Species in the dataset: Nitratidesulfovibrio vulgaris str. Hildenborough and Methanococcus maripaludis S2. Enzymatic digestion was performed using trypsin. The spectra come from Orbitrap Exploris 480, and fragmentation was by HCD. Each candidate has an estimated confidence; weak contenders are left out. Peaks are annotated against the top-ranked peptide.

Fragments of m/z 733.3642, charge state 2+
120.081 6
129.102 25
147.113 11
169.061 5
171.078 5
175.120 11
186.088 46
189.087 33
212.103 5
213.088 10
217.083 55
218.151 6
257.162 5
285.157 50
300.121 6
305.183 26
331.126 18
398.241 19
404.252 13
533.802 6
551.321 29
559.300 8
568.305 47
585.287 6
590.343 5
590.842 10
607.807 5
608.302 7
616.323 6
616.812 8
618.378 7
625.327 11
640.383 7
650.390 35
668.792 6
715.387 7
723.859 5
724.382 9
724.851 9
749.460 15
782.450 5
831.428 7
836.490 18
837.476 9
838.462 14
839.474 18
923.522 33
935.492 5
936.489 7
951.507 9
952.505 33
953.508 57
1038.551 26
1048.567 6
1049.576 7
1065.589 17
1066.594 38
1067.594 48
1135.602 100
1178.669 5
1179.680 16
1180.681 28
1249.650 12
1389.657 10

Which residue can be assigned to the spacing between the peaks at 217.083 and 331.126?
The step is 114.043; asparagine (N) has residue mass 114.043 and matches it.

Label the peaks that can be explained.
147.113  y1
218.151  y2
305.183  y3
404.252  y4
551.321  y5
650.390  y6
749.460  y7
836.490  y8
923.522  y9
1038.551  y10
1135.602  y11
568.305  y11^2
1249.650  y12
625.327  y12^2
217.083  b2
331.126  b3
129.102  y1-18
559.300  y11-18^2
616.323  y12-18^2
616.812  y12-17^2
189.087  a2
724.851  precursor-17^2
212.103  internal NP
213.088  internal PD
300.121  internal PDS
585.287  internal PDSSVV
120.081  imm F

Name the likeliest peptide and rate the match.
SENPDSSVVFVSAK - 99%

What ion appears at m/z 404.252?
The peak at m/z 404.252 comes from y4, that is, the last 4 residues (VSAK), charge 1+.

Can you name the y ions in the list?
y1, y2, y3, y4, y5, y6, y7, y8, y9, y10, y11 and y12.